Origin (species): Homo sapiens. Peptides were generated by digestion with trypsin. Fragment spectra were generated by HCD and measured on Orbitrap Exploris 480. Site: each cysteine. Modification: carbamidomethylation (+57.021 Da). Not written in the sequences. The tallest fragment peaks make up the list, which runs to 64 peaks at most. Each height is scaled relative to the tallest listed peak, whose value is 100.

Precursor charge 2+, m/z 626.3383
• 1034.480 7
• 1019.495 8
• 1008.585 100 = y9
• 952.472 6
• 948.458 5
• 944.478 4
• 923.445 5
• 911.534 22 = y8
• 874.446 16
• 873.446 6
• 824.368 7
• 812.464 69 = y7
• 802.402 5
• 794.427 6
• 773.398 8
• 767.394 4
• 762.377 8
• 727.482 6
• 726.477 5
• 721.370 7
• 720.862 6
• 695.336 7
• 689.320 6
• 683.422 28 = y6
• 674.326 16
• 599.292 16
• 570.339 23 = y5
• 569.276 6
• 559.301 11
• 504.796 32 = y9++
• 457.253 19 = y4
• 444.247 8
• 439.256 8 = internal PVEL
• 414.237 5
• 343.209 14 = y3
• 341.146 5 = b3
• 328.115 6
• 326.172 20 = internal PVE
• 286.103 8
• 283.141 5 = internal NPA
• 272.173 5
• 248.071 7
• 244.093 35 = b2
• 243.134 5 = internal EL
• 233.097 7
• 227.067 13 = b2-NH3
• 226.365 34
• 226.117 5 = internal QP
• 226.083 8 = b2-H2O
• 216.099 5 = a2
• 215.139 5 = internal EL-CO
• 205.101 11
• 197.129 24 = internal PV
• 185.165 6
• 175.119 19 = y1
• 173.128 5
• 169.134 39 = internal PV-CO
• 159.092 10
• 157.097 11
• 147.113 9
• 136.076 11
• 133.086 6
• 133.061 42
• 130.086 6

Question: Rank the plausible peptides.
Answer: DQPVELLNPAR
Probability: 0.99
Other candidates: none

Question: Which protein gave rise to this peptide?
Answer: Histone deacetylase 4 (HDAC4, P56524), residues 14 to 24.

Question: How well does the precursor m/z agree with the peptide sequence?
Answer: Calc. m/z 626.3382, error +0.1 ppm.